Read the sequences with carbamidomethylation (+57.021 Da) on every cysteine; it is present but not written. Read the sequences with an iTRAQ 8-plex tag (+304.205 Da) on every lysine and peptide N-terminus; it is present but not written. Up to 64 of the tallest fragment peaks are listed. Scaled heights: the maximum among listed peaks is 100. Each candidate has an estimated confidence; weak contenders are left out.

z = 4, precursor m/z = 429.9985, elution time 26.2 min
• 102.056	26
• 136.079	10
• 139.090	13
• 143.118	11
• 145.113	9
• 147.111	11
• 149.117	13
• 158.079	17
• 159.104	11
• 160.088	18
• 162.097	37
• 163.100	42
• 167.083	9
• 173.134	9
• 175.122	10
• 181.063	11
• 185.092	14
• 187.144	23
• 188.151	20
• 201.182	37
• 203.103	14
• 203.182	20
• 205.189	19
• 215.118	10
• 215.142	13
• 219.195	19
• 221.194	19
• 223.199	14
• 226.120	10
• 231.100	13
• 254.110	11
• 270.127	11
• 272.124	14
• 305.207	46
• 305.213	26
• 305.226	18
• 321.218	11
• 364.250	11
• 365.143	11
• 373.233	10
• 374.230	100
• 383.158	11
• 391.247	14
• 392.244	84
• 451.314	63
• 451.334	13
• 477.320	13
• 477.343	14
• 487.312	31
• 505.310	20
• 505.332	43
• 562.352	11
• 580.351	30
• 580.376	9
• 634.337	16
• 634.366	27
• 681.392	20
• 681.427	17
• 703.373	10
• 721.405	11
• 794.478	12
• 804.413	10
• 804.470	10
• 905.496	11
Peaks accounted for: b1 = 392.24, y1 = 451.31, b2 = 505.33, b2-H2O = 487.31, y2 = 580.35, b3 = 634.37, whole tag = 305.21, y3 = 681.39, a2 = 477.34, y4 = 794.48, a1 = 364.25, y2-H2O = 562.35, b6-H2O = 905.50, b4 = 721.41, b4-H2O = 703.37
Proposed peptide: SLESTTLTEK, almost certain, 99%
Mods: only the fixed ones
Formula: C60[13C]14H129N17[15N]2O26
Error: -6.8 ppm
Intensity explained: 32%
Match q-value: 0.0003
From protein: Cysteine and glycine-rich protein 2 (CSRP2, A0ABI7WVF4)
Protein positions: 164-173
Organism: Felis catus
Precursor neutral mass: 1715.965 Da
Order not shown by the fragments: none

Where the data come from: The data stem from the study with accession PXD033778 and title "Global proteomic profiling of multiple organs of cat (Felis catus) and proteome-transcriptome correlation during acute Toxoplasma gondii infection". Sample origin: Felis catus. The sample: time: 7 days post-infection. Proteins were digested with trypsin. Mass spectrometer used: TripleTOF 5600.